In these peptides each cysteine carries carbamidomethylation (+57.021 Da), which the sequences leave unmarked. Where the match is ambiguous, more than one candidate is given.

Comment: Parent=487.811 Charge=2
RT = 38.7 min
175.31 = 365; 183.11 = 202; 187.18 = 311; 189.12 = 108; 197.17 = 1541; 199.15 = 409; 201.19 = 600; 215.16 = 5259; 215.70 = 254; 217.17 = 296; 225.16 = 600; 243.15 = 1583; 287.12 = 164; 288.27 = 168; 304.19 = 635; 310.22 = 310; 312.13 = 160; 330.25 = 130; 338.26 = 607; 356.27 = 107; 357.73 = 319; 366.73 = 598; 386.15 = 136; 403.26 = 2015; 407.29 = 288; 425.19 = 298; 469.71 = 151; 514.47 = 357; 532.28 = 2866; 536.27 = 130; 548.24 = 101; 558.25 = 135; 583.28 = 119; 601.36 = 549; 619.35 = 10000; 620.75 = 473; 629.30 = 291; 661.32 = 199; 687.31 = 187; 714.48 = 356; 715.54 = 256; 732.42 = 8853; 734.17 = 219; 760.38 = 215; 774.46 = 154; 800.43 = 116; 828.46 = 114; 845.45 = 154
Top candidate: GKGLALFIR
Estimated confidence: 98%
PTMs: none
Backbone bonds with an ion: 2 of 8
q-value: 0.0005
Protein: Dolichyl pyrophosphate Man9GlcNAc2 alpha-1,3-glucosyltransferase (Alg6, Q3TAE8)
Position in protein: 225-233
Organism: Mus musculus
Neutral mass: 973.607 Da
Order not shown by the fragments: G1-G3, A5-R9
Peak identities: a3 at 215.16, b3-18 at 225.16, b3 at 243.15, y5^2 at 310.22, b4-18 at 338.26, y6^2 at 366.73, y5-18 at 601.36, y5 at 619.35, y6-18 at 714.48, y6 at 732.42

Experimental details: The sample under study is from Mus musculus. Conditions of this sample: material: oncogene-expressing (E1A, HRas G12V) mouse embryonic fibroblasts; genotype: control shRNA (Renilla); medium: DMEM with 10% FBS. The digestion used trypsin. Tandem mass spectra were obtained on Orbitrap Eclipse by means of HCD fragmentation. Fragment m/z values are accurate only to about 0.5.